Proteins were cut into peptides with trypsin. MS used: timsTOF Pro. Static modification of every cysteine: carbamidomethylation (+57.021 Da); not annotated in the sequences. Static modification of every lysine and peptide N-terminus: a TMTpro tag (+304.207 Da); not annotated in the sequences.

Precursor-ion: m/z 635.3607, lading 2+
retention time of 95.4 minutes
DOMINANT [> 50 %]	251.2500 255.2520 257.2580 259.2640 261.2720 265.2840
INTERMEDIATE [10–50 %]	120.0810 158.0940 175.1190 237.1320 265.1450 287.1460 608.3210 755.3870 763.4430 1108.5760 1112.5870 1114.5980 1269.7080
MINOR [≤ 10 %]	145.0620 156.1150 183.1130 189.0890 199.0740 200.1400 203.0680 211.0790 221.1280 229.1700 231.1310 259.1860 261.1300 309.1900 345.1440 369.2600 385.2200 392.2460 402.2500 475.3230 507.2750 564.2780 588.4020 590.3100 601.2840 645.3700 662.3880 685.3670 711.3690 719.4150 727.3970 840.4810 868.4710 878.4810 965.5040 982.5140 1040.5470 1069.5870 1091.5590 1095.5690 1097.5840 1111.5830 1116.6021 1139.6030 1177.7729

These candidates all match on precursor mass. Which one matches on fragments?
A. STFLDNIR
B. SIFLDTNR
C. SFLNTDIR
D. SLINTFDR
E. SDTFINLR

Option E. The number of matched b and y ions is 6 for A, 3 for B, 4 for C, 3 for D and 11 for E.

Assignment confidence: 99%
Peak labels:
- 120.0810: imm(F)
- 158.0940: y1-NH3
- 175.1190: y1
- 385.2200: y3-NH3
- 392.2460: b1
- 402.2500: y3
- 507.2750: b2
- 590.3100: b3-H2O
- 608.3210: b3
- 645.3700: y5-NH3
- 662.3880: y5
- 727.3970: a4
- 755.3870: b4
- 763.4430: y6
- 840.4810: a5
- 868.4710: b5
- 878.4810: y7
- 982.5140: b6
- 1269.7080: precursor